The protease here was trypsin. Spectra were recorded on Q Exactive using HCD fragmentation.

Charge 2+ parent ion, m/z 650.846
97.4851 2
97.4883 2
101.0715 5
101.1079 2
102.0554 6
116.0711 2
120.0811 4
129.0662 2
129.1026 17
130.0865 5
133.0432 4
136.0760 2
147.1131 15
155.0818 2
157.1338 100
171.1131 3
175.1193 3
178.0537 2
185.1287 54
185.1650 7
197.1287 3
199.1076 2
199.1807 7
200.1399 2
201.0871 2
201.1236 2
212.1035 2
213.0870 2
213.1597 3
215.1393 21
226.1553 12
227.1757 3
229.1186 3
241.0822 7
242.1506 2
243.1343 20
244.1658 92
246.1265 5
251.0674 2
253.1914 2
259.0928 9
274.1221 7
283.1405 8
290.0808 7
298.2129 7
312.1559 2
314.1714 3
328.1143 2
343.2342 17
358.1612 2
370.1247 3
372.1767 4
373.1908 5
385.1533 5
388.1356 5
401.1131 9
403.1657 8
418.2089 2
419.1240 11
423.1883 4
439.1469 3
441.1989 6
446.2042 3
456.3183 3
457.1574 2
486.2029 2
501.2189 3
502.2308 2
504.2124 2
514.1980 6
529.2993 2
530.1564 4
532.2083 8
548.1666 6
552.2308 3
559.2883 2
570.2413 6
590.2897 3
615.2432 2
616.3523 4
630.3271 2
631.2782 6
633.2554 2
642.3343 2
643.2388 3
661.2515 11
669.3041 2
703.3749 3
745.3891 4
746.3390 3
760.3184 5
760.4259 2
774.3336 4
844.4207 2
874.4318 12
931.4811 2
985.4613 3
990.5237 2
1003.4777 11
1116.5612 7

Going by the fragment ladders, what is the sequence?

The uncharged mass of the precursor at m/z 650.846 (2+) is 1299.677 Da.

y ladder from the C-terminus, baseline water + proton = 19.018:
y1 147.1131: +128.0953 = K
y2 244.1658: +97.0527 = P
y3 343.2342: +99.0684 = V
y4 456.3183: +113.0841 = L/I
y5 616.3523: +160.0340 = C(+57.02)
y6 745.3891: +129.0368 = E
y7 874.4318: +129.0427 = E
y8 1003.4777: +129.0459 = E
y9 1116.5612: +113.0835 = L/I
From the last y ion to the intact peptide (MH+): 184.12 = maybe A + L/I; order not shown

From a start of one proton (1.007), the b ions read from the N-terminal end:
b2 185.1287: +184.1214 = maybe A + L/I; order not shown
b3 298.2129: +113.0842 = L/I

Combined: [184.1214 Da]LEEEC[Carbamidomethyl]LVPK. These steps give only the mass of each gap. I and L are not distinguished.

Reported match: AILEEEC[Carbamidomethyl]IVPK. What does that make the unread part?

- AI: calculated 184.121, observed 184.1214
The whole peptide comes to 1299.674 Da, against 1299.677 measured.

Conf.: very high
Assignments: 157.1338 a2 | 244.1658 y2 | 185.1287 b2 | 215.1393 internal LE-CO | 243.1343 internal LE | 129.1026 y1-H2O | 343.2342 y3 | 147.1131 y1 | 874.4318 y7 | 226.1553 y2-H2O | 1003.4777 y8 | 419.1240 internal EEC[Carbamidomethyl] | 401.1131 internal EEC[Carbamidomethyl]-H2O | 259.0928 internal EE | 532.2083 internal EEC[Carbamidomethyl]I | 403.1657 internal EC[Carbamidomethyl]I | 185.1650 internal IV-CO | 274.1221 internal C[Carbamidomethyl]I | 1116.5612 y9 | 290.0808 internal EC[Carbamidomethyl] | 241.0822 internal EE-H2O | 199.1807 internal IL-CO | 298.2129 b3 | 548.1666 internal EEEC[Carbamidomethyl] | 102.0554 immonium E | 385.1533 internal EC[Carbamidomethyl]I-H2O | 388.1356 internal EEE | 246.1265 internal C[Carbamidomethyl]I-CO | 130.0865 y1-NH3 | 373.1908 internal C[Carbamidomethyl]IV | 133.0432 immonium C(cam) | 372.1767 internal LEE | 616.3523 y5 | 745.3891 y6 | 370.1247 internal EEE-H2O | 213.1597 internal IV | 227.1757 internal IL | 985.4613 y8-H2O | 197.1287 internal VP | 501.2189 internal LEEE | 456.3183 y4 | 502.2308 internal EC[Carbamidomethyl]IV | 101.1079 immonium K | 642.3343 prec-NH3²⁺